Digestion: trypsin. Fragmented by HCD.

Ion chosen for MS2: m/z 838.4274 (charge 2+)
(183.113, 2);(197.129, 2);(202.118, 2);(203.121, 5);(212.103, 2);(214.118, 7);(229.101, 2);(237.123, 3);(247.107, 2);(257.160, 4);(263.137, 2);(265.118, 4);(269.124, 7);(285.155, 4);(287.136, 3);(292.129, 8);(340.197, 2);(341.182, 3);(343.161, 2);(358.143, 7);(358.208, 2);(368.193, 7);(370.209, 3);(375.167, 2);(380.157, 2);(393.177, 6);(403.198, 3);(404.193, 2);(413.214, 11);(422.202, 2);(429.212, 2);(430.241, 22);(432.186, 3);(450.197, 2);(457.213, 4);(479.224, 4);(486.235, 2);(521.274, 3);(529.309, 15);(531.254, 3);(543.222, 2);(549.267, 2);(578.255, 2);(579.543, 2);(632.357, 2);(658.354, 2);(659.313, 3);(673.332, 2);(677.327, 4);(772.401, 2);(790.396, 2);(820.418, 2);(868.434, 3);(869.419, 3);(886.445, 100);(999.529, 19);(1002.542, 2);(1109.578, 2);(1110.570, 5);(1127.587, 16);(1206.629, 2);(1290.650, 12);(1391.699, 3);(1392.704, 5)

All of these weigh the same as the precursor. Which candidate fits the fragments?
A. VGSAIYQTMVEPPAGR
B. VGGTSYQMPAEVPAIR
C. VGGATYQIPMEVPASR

VGGATYQIPMEVPASR, listed as C.

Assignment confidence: very strong, 99%
Identified fragments: internal VP = 197.13; b3 = 214.12; internal PM = 229.10; internal TY-CO = 237.12; internal TY-H2O = 247.11; a4 = 257.16; internal TY = 265.12; b4 = 285.16; internal GGAT = 287.14; internal YQ = 292.13; internal PME = 358.14; b5-H2O = 368.19; internal TYQ-H2O = 375.17; internal TYQ = 393.18; y4-NH3 = 413.21; y4 = 430.24; internal PMEV = 457.21; a6 = 521.27; y5 = 529.31; b6-H2O = 531.25; b6 = 549.27; y6 = 658.35; b7-H2O = 659.31; b7 = 677.33; b8-H2O = 772.40; y8-H2O = 868.43; y8-NH3 = 869.42; y8 = 886.45; y9 = 999.53; y10-H2O = 1109.58; y10-NH3 = 1110.57; y10 = 1127.59; y11 = 1290.65; y12 = 1391.70; y12 iso1 = 1392.70